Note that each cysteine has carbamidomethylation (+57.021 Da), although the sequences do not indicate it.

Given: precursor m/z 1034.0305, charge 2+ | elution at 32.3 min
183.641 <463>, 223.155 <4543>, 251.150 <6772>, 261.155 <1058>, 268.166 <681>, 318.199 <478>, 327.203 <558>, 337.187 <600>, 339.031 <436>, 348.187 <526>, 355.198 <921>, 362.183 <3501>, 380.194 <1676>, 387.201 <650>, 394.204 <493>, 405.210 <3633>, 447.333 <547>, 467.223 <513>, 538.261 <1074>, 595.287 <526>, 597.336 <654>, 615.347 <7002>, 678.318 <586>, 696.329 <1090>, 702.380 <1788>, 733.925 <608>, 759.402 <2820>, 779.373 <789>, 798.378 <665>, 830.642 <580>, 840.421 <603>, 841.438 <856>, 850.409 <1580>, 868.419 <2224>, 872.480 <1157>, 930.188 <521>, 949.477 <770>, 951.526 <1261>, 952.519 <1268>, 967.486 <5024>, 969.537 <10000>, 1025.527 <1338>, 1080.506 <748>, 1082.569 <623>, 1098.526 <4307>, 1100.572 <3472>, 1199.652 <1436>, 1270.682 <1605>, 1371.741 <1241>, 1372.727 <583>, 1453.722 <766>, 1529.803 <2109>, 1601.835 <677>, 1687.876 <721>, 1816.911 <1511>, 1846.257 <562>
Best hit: HLESAGTTAVMPLGSPIGSNK
Confidence: confident
Other possibilities: none
PTMs: none
Elemental formula: C88H147N25O30S
Calculated monoisotopic mass: 2066.0466 Da
Precursor mass error: -0.1 ppm
Measured neutral mass: 2066.046 Da
Annotation:
261.155,y2
348.187,y3
405.210,y4
615.347,y6
702.380,y7
759.402,y8
872.480,y9
969.537,y10
1100.572,y11
1199.652,y12
1270.682,y13
1371.741,y14
1529.803,y16
1687.876,y18
1816.911,y19
251.150,b2
380.194,b3
467.223,b4
538.261,b5
595.287,b6
696.329,b7
868.419,b9
967.486,b10
1098.526,b11
387.201,y4-H2O
597.336,y6-H2O
951.526,y10-H2O
952.519,y10-NH3
1082.569,y11-H2O
362.183,b3-H2O
678.318,b7-H2O
779.373,b8-H2O
850.409,b9-H2O
949.477,b10-H2O
1080.506,b11-H2O
223.155,a2
840.421,a9
1025.527,precursor-NH3++
268.166,internal-PLG
355.198,internal-PLGS

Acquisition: The sample derives from Flavobacterium johnsoniae UW101. Recorded for this sample: strain: UW101; extract: SDS-PAGE gel bands, trypsin digest. Digestion protease: trypsin. Note that the instrument was Orbitrap Fusion Lumos.